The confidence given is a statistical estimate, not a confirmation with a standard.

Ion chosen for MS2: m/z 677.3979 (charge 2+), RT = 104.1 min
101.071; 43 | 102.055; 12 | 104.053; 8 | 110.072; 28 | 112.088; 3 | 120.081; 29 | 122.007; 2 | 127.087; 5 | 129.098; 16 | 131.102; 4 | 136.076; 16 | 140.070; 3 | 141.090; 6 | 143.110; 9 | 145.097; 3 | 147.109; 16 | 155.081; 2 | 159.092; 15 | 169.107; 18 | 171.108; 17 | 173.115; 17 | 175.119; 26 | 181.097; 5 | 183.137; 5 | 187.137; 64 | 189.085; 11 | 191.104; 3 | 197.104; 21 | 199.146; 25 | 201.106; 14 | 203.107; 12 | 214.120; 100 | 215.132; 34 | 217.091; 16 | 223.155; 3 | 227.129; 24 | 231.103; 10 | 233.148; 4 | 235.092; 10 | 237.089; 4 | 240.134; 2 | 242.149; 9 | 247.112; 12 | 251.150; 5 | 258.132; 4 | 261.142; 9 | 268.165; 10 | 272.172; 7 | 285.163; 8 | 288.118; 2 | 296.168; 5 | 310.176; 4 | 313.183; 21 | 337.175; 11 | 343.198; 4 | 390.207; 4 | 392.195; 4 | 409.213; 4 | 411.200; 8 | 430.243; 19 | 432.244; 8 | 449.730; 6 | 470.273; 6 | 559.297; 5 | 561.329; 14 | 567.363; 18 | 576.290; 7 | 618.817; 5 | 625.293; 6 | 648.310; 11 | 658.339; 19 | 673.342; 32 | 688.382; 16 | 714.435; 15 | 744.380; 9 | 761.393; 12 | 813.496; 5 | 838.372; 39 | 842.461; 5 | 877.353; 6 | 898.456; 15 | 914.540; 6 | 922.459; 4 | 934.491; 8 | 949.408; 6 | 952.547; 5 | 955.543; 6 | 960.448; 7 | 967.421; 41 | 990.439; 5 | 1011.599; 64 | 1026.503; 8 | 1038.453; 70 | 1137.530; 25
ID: TLQPTVFPVVPR [0.90]
Monoisotopic mass: 1352.7816 Da | Intensity explained: 18% | Bond coverage: 7 of 11 | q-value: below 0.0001 | Species: Gallus gallus | Order not shown by the fragments: T1-Q3, P8-V10
What each peak is:
- immonium Q, 101.071
- immonium R-NH3, 112.088
- immonium F, 120.081
- y1, 175.119
- y2, 272.172
- b3, 343.198
- y10-H2O 2+, 561.329
- y5, 567.363
- y6, 714.435
- y7, 813.496
- y8, 914.540
- y9, 1011.599

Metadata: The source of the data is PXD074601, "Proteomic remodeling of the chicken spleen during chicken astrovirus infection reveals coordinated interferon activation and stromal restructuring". Sample origin: Gallus gallus. Sample conditions: strain: specific-pathogen-free White Leghorn; material: spleen; time: 4 days post-infection. The digest was prepared with trypsin. Instrument used: Q Exactive.